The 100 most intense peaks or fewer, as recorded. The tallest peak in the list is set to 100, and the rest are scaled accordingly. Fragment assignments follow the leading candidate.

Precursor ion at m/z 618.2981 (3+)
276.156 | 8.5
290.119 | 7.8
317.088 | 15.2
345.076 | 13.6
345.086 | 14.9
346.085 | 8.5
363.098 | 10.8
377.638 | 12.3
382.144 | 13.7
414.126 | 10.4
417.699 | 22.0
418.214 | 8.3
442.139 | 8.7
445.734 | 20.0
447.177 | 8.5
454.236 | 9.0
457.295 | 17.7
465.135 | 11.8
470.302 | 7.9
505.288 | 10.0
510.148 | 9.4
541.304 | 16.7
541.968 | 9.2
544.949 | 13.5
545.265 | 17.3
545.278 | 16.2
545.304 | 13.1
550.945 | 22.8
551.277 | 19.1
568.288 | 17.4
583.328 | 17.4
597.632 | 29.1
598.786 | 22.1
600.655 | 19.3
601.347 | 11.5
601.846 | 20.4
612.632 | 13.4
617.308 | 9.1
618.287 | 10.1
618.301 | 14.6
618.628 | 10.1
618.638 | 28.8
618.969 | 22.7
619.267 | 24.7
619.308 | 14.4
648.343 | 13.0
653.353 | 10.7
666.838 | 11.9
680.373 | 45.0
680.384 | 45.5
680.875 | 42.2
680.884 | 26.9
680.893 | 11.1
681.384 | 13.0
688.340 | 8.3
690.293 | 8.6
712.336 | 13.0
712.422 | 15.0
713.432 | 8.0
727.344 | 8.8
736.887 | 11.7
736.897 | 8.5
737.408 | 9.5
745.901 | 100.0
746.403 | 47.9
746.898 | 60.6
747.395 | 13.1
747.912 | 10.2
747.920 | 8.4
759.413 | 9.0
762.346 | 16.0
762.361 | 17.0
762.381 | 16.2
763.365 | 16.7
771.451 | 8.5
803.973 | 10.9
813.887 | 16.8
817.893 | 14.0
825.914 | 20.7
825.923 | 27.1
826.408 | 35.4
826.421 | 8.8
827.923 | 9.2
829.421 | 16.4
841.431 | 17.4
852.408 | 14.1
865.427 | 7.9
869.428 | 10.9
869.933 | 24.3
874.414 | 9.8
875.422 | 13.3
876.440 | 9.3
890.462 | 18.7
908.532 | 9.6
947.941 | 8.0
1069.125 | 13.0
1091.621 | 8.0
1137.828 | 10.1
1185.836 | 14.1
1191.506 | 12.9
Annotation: y2 = 276.156; y7 = 762.361; y8 = 890.462; y8^2 = 445.734; y11^2 = 601.347; y13^2 = 680.373; y14^2 = 745.901; y15^2 = 825.914; y15^3 = 550.945; y16^2 = 869.428; b3 = 363.098; y14-H2O^2 = 736.897; b3-H2O = 345.086; p-NH3^3 = 612.632; p^3 = 618.301; internal MGT = 290.119; y15^3 iso1 = 551.277; p^3 iso1 = 618.638; p^3 iso2 = 618.969; p^3 iso3 = 619.308; y13^2 iso1 = 680.875; y14^2 iso1 = 746.403; y14^2 iso2 = 746.898; y14^2 iso3 = 747.395; y7 iso1 = 763.365; y15^2 iso1 = 826.421
ID: DSC[Carbamidomethyl]MGTLVVKN[Deamidated]GGKEEK
Estimated confidence: 98%
Mods: carbamidomethylation on C3 and deamidation on N11; Calculated mass: 1851.8706 Da; Precursor mass error: +1.0 ppm; Explained intensity: 37%; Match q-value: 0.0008; Protein: Complement C3 (C3, Q2UVX4); Species: Bos taurus; Stretches of unproven order: G5-T6, L7-V9, N11-E15, E16-K17

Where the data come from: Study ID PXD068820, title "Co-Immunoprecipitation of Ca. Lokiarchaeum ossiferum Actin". The sample was taken from Candidatus Lokiarchaeum ossiferum. Experimental condition: material: formaldehyde-crosslinked cell lysate; treatment: IgG beads (control); extract: immunoprecipitation, on-bead digest. Enzymatic digestion was performed using trypsin. Measurements were performed with timsTOF HT as the instrument.